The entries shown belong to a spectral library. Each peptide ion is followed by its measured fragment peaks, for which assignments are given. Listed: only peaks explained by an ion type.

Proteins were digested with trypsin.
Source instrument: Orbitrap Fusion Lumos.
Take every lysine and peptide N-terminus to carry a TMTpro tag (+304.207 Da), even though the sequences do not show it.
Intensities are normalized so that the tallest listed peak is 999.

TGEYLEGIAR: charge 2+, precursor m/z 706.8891
175.119 540 y1
229.130 179 y2-NH3
246.156 93 y2
305.214 122 cleaved tag
406.262 184 b1
416.261 999 y4
592.326 393 b3
658.390 217 y6
697.882 207 p-H2O++
755.390 564 b4
821.451 537 y7
868.475 354 b5
950.493 78 y8
997.516 368 b6
1007.514 387 y9
1054.538 551 b7
1167.623 120 b8
Certainty: almost certain, 99%

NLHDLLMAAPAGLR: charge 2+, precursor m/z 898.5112
175.118 264 y1
305.215 138 cleaved tag
419.256 656 b1
496.286 308 y5-NH3
504.344 177 a2
513.312 283 y5
532.339 405 b2
584.351 217 y6
641.407 138 a3
669.400 223 b3
784.425 407 b4
786.423 325 y8
889.993 303 p-NH3++
1010.583 140 b6
1012.597 999 y10
1127.615 622 y11
1212.681 166 b8
1264.679 581 y12
1377.755 403 y13
Certainty: almost certain, 99%